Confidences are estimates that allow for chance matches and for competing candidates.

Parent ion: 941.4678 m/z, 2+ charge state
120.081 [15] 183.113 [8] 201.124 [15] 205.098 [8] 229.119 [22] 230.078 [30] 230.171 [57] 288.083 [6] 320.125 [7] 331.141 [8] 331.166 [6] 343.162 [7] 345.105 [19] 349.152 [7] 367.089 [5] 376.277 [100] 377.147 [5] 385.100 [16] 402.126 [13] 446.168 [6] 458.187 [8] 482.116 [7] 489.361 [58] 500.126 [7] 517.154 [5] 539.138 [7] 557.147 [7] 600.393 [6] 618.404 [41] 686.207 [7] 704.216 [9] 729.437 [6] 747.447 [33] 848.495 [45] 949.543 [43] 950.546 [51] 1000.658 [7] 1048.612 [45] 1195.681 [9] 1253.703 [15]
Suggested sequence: IDNDGDGFVTTEELK[+229.1629]
Match confidence: 99%
Not ruled out: n/a
PTMs: a TMT 6/10/11-plex tag on K15
Error: +0.2 ppm
Protein: Reticulocalbin-1 (RCN1, Q15293)
Location: 91-105
Observed mass: 1880.921 Da
Peak labels: {"376.277": "y1", "489.361": "y2", "618.404": "y3", "747.447": "y4", "848.495": "y5", "949.543": "y6", "1048.612": "y7", "1195.681": "y8", "229.119": "b2", "343.162": "b3", "458.187": "b4", "600.393": "y3-H2O", "729.437": "y4-H2O", "201.124": "a2", "205.098": "GF internal", "230.078": "DN internal", "288.083": "DGD internal", "320.125": "DGF internal", "345.105": "DND internal", "377.147": "GDGF internal", "402.126": "DNDG internal", "120.081": "immonium F", "230.171": "whole tag", "950.546": "y6+i"}

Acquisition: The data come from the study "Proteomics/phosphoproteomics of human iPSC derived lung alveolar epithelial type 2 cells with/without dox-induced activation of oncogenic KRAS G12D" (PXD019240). The sample derives from Homo sapiens. Sample details: strain: iPSC line with NKX2-1 GFP and SFTPC tdTomato reporters; material: iPSC-derived alveolar epithelial type 2 cells; genotype: doxycycline-inducible KRAS G12D in AAVS1; extract: whole proteome; tmt mix: doxycycline vs vehicle. Protein digestion was performed with trypsin. Instrument = Q Exactive HF-X. These are deconvoluted peaks, so an ion of higher charge, the precursor included, can appear at its 1+ m/z.